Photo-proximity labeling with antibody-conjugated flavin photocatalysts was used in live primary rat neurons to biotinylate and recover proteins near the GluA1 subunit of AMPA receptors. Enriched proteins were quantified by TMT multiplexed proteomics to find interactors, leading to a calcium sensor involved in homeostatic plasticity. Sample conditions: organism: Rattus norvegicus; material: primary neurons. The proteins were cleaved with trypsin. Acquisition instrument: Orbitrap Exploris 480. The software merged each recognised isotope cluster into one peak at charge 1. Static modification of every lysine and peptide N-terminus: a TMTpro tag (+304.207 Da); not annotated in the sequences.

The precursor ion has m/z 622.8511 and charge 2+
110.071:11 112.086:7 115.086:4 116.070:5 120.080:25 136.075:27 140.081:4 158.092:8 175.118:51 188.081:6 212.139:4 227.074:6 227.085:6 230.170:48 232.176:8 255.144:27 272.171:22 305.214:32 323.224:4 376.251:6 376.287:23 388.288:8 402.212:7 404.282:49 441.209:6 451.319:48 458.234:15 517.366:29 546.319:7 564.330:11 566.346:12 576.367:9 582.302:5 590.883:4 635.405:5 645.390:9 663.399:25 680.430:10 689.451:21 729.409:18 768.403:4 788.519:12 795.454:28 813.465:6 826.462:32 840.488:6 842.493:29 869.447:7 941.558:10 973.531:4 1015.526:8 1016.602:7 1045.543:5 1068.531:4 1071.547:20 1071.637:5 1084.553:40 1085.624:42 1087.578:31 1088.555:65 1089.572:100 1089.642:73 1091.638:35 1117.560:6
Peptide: ATSVYFPR (high)
Modified residues: only the fixed ones
Elemental formula: C52[13C]7H90N12[15N]2O15
Theoretical neutral mass: 1243.6886 Da
Precursor error: -0.7 ppm
Backbone bonds with an ion: 7 of 7
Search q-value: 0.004
Ions assigned: 112.086 [imm. R-NH3] | 120.080 [imm. F] | 136.075 [imm. Y] | 158.092 [y1-NH3] | 175.118 [y1] | 255.144 [y2-NH3] | 272.171 [y2] | 305.214 [whole tag] | 376.251 [b1] | 402.212 [y3-NH3] | 546.319 [b3-H2O] | 564.330 [b3] | 582.302 [y4] | 635.405 [a4] | 645.390 [b4-H2O] | 663.399 [b4] | 768.403 [y6] | 826.462 [b5] | 869.447 [y7] | 973.531 [b6]